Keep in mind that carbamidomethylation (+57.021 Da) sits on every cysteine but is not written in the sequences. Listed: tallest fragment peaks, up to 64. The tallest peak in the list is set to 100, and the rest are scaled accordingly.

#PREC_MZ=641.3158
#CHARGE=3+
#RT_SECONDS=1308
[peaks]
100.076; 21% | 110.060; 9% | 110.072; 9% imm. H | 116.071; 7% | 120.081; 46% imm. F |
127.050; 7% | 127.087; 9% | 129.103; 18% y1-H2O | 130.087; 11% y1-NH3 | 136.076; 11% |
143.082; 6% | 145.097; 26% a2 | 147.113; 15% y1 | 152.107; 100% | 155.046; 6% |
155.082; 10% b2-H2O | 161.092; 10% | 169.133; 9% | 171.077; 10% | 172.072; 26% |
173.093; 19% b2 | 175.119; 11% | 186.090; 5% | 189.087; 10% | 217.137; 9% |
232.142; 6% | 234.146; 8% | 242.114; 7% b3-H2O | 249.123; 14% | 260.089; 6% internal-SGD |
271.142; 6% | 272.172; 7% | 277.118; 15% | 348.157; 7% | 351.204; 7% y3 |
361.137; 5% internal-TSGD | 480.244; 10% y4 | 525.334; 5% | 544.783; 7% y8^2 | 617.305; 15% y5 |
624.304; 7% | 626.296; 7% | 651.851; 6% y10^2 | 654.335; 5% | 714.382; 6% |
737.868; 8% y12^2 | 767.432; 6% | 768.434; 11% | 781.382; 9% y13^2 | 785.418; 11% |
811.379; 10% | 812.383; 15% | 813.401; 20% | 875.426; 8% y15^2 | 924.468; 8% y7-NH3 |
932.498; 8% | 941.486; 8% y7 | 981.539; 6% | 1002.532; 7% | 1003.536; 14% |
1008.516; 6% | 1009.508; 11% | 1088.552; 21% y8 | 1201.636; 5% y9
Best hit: ATSTSGDTLFQK(+68.03)HEGFK
Confidence: 99%
PTMs: crotonylation on K12
Formula: C85H128N22O29
Monoisotopic mass: 1920.9218 Da
Mass error: +2.0 ppm
Organism: Escherichia coli
Observed mass: 1920.926 Da

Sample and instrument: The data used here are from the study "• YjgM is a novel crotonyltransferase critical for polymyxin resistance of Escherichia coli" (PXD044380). The sample comes from Escherichia coli. Recorded for this sample: material: whole-cell protein; genotype: wild type; extract: crotonyl-lysine peptide enrichment. For digestion, trypsin was used. The spectra come from Q Exactive, and fragmentation was by HCD.